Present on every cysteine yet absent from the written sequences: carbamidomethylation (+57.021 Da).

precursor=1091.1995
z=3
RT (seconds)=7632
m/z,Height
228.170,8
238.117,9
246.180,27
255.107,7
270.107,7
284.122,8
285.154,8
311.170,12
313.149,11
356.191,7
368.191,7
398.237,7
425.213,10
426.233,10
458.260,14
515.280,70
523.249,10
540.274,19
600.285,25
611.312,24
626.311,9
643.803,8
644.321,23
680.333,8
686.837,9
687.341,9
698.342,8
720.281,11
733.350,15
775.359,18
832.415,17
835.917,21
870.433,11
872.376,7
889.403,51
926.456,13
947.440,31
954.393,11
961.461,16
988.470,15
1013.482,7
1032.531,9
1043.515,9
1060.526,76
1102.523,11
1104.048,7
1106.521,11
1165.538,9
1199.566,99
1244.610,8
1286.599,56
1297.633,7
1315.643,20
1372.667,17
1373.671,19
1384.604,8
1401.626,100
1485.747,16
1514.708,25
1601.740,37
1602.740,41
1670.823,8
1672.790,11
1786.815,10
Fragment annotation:
y13 1401.626
y11 1199.566
b10 1060.526
y5 515.280
y12 1286.599
y8 889.403
y15 isotope 1602.740
y15 1601.740
b9 947.440
y2 246.180
y14 1514.708
y11++ 600.285
y6 644.321
b17++ 835.917
b13 1315.643
internal PSAGLN 540.274
b14 isotope 1373.671
y7 775.359
b8 832.415
b14 1372.667
b15 1485.747
b7 733.350
y9 988.470
y4 458.260
internal PNV 311.170
y16 1672.790
y22++ 1106.521
internal PSAG 313.149
b18-H2O++ 870.433
y10 1102.523
internal PSAGL 426.233
internal PNVN 425.213
y17 1786.815
b14++ isotope 687.341
a10 1032.531
y6-H2O 626.311
b14++ 686.837
b12 1244.610
y12++ 643.803
internal GLN 285.154
b17 1670.823
y13-NH3 1384.604
b2 228.170
internal EGP 284.122
y8-NH3 872.376
internal AGLN 356.191
b13-H2O 1297.633
internal GPD 270.107
Sequence: VKGEGFDVDLPSAGLNASIDSPNVNMEGPDVK
Confidence in the match: high, 99%
Not ruled out: nothing close
Calculated monoisotopic mass: 3270.5714 Da; Precursor mass error: +1.6 ppm; Matched intensity: 87%; Backbone bonds with an ion: 23 of 31; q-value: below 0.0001; Protein: AHNAK nucleoprotein (AHNAK, A0A671VWS5); Observed mass: 3270.577 Da; Residues whose order the peaks leave open: V1-K2, G3-D7, P11-S12, P29-D30, V31-K32

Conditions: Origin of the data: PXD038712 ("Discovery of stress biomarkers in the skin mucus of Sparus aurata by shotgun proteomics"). Source organism: Sparus aurata. Experimental condition: material: skin mucus; treatment: hypoxia. The protease here was trypsin. The instrument used was Q Exactive.